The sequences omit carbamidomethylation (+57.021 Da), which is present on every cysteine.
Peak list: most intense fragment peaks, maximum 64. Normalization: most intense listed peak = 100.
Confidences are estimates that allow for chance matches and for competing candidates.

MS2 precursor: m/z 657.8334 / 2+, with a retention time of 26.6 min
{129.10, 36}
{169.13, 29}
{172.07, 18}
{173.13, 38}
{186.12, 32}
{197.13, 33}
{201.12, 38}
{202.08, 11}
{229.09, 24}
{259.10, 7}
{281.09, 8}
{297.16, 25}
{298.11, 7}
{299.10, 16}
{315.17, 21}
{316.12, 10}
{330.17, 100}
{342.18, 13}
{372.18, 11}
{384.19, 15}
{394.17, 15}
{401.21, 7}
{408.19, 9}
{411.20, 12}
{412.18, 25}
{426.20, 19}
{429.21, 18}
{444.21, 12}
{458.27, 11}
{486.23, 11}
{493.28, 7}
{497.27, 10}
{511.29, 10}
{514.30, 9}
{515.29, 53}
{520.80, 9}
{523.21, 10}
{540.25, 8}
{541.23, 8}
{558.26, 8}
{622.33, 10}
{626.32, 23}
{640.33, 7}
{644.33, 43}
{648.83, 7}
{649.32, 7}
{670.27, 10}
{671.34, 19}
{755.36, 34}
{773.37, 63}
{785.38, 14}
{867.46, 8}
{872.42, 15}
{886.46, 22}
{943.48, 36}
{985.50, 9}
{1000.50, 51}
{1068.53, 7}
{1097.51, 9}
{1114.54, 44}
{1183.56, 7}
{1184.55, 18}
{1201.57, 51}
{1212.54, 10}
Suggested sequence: ISNGGLEEGKPVD (99%)
Precursor mass error: +4.5 ppm
Explained intensity: 75%
Backbone bonds with an ion: 9 of 12
Protein: Ubiquitin-like modifier-activating enzyme 5 (UBA5, Q9GZZ9)
Taxon: Homo sapiens
Neutral mass: 1313.652 Da
Stretches of unproven order: G9-K10, P11-D13
Peak labels:
y3	330.17
y7	773.37
y5	515.29
y10	1000.50
y12	1201.57
y11	1114.54
y6	644.33
b2	201.12
a2	173.13
y9	943.48
y7-H2O	755.36
internal-PV	197.13
internal-GK	186.12
internal-PV-CO	169.13
b3-H2O	297.16
b5-NH3	412.18
internal-NGG	229.09
y6-H2O	626.32
y8	886.46
b3	315.17
b7	671.34
y12-NH3	1184.55
internal-NG	172.07
internal-NGGL	342.18
b5-H2O	411.20
internal-EEGK	444.21
b4	372.18
internal-SN	202.08
y5-H2O	497.27
internal-SNGG	316.12
b10	985.50
y11-NH3	1097.51
prec-H2O^2	648.83
y12-H2O	1183.56
prec-NH3^2	649.32
internal-SNG	259.10

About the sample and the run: organism=Homo sapiens. Ions fragmented via HCD.